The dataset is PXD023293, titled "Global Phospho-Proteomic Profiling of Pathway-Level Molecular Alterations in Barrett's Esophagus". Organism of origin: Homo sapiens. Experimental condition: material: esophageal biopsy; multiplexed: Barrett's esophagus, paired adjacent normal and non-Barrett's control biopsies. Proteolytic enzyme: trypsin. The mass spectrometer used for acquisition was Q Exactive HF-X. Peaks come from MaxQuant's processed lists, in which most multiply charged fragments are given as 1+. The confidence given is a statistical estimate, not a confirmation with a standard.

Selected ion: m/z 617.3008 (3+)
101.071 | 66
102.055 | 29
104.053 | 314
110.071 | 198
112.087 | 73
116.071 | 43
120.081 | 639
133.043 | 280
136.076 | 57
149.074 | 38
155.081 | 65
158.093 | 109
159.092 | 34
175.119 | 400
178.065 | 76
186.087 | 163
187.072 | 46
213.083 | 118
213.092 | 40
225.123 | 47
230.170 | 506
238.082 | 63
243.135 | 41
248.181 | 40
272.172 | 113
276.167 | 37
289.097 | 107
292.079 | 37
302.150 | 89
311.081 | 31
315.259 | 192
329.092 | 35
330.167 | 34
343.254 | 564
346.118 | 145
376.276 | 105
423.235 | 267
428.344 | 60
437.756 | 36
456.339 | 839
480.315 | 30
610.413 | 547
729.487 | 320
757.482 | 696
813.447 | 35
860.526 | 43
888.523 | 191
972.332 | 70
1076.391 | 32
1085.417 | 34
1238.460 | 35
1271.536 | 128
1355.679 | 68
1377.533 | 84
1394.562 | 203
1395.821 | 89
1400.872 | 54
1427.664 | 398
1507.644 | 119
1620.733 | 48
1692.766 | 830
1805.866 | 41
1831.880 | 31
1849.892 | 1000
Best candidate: [TMT6plex]-IIPGFMC[Carbamidomethyl]QGGDFTR with a sodium ion in place of a proton (+21.982 Da); the site is not settled [probable]
Precursor neutral mass: 1848.881 Da
Identified fragments: 1849.892 -> precursor | 456.339 -> b2 | 757.482 -> b5 | 120.081 -> immonium F | 343.254 -> b1 | 610.413 -> b4 | 230.170 -> cleaved tag | 175.119 -> y1 | 1427.664 -> b11 | 729.487 -> a5 | 104.053 -> immonium M | 133.043 -> immonium C(cam) | 423.235 -> y3 | 1394.562 -> y12 | 315.259 -> a1 | 888.523 -> b6 | 186.087 -> internal QG | 346.118 -> internal C[Carbamidomethyl]QG | 1507.644 -> y13 | 158.093 -> y1-17 | 289.097 -> internal C[Carbamidomethyl]Q | 302.150 -> internal PGF | 1377.533 -> y12-17 | 112.087 -> immonium R-17 | 101.071 -> immonium Q | 155.081 -> internal PG | 428.344 -> a2 | 860.526 -> a6 | 292.079 -> internal MC[Carbamidomethyl] | 276.167 -> y2 | 1076.391 -> y9-17